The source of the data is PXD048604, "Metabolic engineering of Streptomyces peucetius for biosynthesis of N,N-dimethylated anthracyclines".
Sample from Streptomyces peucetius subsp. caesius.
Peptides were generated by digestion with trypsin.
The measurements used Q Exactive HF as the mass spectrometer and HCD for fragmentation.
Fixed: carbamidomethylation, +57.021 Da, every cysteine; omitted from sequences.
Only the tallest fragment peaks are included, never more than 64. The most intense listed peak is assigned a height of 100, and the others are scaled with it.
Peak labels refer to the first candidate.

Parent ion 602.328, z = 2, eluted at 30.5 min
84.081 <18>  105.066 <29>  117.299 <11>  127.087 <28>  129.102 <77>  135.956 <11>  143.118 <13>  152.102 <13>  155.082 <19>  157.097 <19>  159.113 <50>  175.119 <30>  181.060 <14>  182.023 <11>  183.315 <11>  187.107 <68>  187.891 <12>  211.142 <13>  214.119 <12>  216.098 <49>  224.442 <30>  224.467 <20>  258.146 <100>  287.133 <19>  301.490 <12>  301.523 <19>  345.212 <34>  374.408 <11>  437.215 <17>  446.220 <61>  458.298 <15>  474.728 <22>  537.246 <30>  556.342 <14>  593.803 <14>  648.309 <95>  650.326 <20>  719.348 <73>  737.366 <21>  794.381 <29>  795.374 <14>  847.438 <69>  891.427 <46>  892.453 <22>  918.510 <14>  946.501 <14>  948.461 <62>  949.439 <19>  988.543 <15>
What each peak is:
| m/z | ion |
|---|---|
| 175.119 | y1 +R |
| 648.309 | y6 |
| 719.348 | y7 +A |
| 847.438 | y8 +K |
| 946.501 | y9 +V |
| 187.107 | b2 +SV |
| 258.146 | b3 +A |
| 556.342 | b6 +VKA |
| 159.113 | a2 |
| 593.803 | prec-NH3++ |
| 84.081 | Imm-K-NH3 |
Best candidate: SVAVKAPGFGDR
Conf.: very strong, 99%
Modified residues: none
Calculated mass: 1202.6408 Da
Explained intensity: 38%
Source protein: Chaperonin GroEL (groL, A0ABY6I7C9)
Protein positions: 271-282
Protein's organism: Streptomyces peucetius
Order taken from the database: S1-V2, P7-D11
Apparently also in the isolation window: VGVGPGSICTTR/2 at m/z 602.31, with b2 157.097, y4 537.246, y5 650.326, y7 794.381, y8 891.427